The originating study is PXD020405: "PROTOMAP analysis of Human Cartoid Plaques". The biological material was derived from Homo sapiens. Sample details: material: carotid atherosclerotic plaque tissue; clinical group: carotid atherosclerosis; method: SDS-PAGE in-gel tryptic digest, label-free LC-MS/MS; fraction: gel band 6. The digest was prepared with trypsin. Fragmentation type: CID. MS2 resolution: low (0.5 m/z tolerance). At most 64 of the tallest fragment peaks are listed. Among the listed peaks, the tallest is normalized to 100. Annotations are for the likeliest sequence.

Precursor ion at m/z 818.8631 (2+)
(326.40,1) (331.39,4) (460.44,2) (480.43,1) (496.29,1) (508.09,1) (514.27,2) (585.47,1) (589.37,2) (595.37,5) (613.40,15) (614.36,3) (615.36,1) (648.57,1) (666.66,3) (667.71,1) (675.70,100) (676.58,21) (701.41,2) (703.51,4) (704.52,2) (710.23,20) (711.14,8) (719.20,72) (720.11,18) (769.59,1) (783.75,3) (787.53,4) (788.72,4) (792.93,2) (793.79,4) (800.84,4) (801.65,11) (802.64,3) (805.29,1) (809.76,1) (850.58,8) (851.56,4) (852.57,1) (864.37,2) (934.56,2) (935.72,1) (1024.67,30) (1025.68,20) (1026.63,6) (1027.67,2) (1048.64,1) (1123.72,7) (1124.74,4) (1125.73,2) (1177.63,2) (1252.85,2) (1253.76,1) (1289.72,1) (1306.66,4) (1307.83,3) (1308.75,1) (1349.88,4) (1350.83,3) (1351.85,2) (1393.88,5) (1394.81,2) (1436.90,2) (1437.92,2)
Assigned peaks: 331.39 y3+ +SPK; 460.44 y4+ +E; 703.51 y6+ +NE; 850.58 y7+ +F; 1024.67 y8+ +C(pam); 1123.72 y9+ +V; 1349.88 y11+ +PE; 675.70 y11++; 719.20 y12++ +S; 783.75 y13++ +E; 514.27 b5+; 613.40 b6+ +V; 787.53 b7+ +C(pam); 934.56 b8+ +F; 1048.64 b9+ +N; 1177.63 b10+ +E; 1306.66 b11+ +E; 1393.88 b12+ +S; 666.66 y11-H2O++; 710.23 y12-H2O++; 595.37 b6-H2O+; 614.36 b6+ isotope; 704.52 y6+ isotope; 851.56 y7+ isotope; 935.72 b8+ isotope; 1025.68 y8+ isotope; 1124.74 y9+ isotope; 1307.83 b11+ isotope; 1350.83 y11+ isotope; 1394.81 b12+ isotope
Top hit: AESPEVC(pam)FNEESPK [90%]
Molecular formula: C69H105N17O27S; Share of listed intensity explained: 75%; Bond coverage: 11 of 13; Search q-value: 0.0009; Source protein: Afamin (AFM, P43652); Protein positions: 583-596; Residues the ladder does not order: P4-E5, P13-K14